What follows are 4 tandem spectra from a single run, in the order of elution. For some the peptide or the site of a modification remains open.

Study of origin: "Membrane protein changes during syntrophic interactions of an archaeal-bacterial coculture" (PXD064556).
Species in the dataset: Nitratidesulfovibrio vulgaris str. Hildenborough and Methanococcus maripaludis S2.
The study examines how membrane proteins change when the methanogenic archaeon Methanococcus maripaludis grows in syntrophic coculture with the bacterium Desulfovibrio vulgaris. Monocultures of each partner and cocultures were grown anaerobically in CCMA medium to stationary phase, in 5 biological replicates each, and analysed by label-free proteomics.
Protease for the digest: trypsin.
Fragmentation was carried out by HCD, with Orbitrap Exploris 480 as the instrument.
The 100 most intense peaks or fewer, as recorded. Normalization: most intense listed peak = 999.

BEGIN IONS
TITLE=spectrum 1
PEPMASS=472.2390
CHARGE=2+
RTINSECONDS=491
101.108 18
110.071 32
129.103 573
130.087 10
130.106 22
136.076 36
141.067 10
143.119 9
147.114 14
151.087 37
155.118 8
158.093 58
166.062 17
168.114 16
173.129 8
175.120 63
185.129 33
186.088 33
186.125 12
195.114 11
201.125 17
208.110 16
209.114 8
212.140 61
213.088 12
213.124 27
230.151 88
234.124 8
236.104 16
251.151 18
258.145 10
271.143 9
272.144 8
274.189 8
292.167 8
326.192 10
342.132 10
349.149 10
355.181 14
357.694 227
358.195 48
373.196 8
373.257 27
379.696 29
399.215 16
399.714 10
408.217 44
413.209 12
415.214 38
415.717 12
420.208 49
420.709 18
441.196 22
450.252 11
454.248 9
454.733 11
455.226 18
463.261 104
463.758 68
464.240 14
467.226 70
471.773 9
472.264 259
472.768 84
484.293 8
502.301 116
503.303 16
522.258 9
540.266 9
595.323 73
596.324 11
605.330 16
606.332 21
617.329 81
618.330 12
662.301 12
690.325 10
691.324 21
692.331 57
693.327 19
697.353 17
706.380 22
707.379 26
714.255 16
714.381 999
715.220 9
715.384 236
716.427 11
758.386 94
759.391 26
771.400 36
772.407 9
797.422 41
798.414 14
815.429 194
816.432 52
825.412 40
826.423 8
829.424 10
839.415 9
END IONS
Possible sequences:
#1 NAYKYER (70%)
Interpreted peaks:
immonium K	101.11
immonium Y	136.08
a2	158.09
y1	175.12
b2	186.09
b3	349.15
y5++	379.70
y6++	415.21
y6++ M+1	415.72
y3	467.23
y4	595.32
y4 M+1	596.32
y5	758.39
y5 M+1	759.39
y6	829.42

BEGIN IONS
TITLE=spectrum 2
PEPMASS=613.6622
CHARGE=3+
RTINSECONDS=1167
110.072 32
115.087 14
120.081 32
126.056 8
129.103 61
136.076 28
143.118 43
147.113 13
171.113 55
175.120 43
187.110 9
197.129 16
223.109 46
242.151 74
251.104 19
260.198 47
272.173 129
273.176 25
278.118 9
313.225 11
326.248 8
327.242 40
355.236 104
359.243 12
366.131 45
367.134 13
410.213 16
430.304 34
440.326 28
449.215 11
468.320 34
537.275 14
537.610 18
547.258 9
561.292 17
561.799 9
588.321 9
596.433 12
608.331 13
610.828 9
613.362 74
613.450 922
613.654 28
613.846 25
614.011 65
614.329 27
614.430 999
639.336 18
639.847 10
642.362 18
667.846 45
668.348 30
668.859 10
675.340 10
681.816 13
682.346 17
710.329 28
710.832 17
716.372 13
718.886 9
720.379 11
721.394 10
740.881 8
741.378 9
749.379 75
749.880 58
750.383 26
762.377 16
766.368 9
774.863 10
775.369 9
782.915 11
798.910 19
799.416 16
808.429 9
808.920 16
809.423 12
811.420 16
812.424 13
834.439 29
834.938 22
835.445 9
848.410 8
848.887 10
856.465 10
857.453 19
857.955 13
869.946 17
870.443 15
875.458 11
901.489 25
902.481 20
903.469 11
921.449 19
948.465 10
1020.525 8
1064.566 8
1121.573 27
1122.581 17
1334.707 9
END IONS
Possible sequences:
#1 VAAVYGGVGYGKQNDALR isolated at M+1 (99%)
Molecular formula: C81H128N24O25; Matched intensity: 18%; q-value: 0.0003
Interpreted peaks:
immonium Y	136.08
a2	143.12
b2	171.11
y1	175.12
b3	242.15
y3	359.24
y10++	561.29
y5	588.32
y11++	610.83
y12++	639.34
y13++	667.85
y13++ M+1	668.35
y6	716.37
y14++	749.38
y14++ M+1	749.88
y14++ M+2	750.38
y15++	798.91
y15++ M+1	799.42
y16++	834.44
y16++ M+1	834.94
y16++ M+2	835.45
y17++	869.95
y17++ M+1	870.44
y8	901.49
y9	1064.57
y10	1121.57
y10 M+1	1122.58
y13	1334.71

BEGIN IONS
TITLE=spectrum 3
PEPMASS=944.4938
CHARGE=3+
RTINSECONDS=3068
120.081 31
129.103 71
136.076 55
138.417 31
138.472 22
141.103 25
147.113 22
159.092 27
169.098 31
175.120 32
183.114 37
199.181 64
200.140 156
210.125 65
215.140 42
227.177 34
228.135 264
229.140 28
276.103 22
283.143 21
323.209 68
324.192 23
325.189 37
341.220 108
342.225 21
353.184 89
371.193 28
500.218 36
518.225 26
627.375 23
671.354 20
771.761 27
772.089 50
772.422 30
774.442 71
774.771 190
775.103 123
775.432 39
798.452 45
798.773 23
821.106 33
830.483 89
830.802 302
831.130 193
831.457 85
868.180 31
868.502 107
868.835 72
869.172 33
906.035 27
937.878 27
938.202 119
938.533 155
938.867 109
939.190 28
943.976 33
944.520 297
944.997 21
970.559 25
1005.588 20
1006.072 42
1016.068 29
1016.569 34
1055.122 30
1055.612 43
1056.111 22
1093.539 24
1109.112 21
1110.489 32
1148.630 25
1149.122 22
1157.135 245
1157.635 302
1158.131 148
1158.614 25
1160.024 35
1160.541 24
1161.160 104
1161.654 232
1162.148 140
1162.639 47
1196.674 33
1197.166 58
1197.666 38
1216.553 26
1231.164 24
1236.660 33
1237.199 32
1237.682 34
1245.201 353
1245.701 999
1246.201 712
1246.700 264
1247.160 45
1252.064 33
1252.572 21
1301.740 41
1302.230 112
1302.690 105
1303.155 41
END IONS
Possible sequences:
#1 EIGAM(ox)PGQFQLSLQELEKQVEAAVAK isolated at M+1 (85%)
Molecular formula: C124H204N32O41S; Matched intensity: 15%; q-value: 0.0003
Interpreted peaks:
immonium F	120.08
y1-H2O	129.10
y1	147.11
y2-H2O	200.14
a2	215.14
b4-H2O	353.18
b4	371.19
b5-H2O	500.22
b5	518.23
y8-NH3	798.45
y18++	1016.07
y18++ M+1	1016.57
y21-NH3++	1148.63
y21++	1157.14
y21++ M+1	1157.64
y21++ M+2	1158.13

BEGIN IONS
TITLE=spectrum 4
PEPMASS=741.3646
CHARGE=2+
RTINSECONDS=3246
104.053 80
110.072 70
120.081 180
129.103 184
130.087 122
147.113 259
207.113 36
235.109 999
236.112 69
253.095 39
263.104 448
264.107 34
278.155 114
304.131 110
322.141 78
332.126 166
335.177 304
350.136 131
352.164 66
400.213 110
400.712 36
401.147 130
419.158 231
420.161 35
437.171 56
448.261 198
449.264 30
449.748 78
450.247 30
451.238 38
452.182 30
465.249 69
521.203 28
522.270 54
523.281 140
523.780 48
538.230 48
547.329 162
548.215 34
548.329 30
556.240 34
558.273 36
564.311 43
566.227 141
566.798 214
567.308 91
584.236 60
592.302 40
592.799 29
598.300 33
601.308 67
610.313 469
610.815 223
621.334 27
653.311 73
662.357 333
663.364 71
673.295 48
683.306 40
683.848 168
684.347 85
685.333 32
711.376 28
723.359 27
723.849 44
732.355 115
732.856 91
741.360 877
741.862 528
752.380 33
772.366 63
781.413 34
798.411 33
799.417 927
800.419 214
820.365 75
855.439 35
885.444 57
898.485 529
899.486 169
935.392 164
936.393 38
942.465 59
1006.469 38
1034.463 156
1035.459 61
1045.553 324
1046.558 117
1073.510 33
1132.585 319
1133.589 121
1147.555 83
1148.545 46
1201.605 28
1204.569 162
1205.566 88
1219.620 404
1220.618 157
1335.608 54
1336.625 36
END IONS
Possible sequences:
#1 DFSSFVHDVLGMK (99%)
Molecular formula: C67H100N16O20S; Matched intensity: 89%; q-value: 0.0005
Interpreted peaks:
immonium M	104.05
immonium H	110.07
immonium F	120.08
y1-H2O	129.10
y1-NH3	130.09
y1	147.11
a2	235.11
a2 M+1	236.11
int HD	253.10
b2	263.10
b2 M+1	264.11
y2	278.16
a3	322.14
b3-H2O	332.13
y3	335.18
b3	350.14
int VHD	352.16
y7++	400.21
y7++ M+1	400.71
b4-H2O	419.16
b4-H2O M+1	420.16
b4	437.17
y4	448.26
y4 M+1	449.26
y8++	449.75
y8++ M+1	450.25
int HDVL	465.25
y9++	523.28
y9++ M+1	523.78
y5	547.33
y5 M+1	548.33
a5	556.24
b5-H2O	566.23
y10++	566.80
b5	584.24
y11-H2O++	601.31
y11++	610.31
y11++ M+1	610.82
y6	662.36
y6 M+1	663.36
b6	683.31
y12++	683.85
y12++ M+1	684.35
precursor-H2O++	732.36
precursor-H2O++ M+1	732.86
precursor++	741.36
precursor++ M+1	741.86
y7-H2O	781.41
y7	799.42
y7 M+1	800.42
b7	820.37
y8	898.49
y8 M+1	899.49
b8	935.39
b8 M+1	936.39
a9	1006.47
b9	1034.46
b9 M+1	1035.46
y9	1045.55
y9 M+1	1046.56
y10	1132.59
y10 M+1	1133.59
b10	1147.56
y11-H2O	1201.61
b11	1204.57
b11 M+1	1205.57
y11	1219.62
y11 M+1	1220.62
b12	1335.61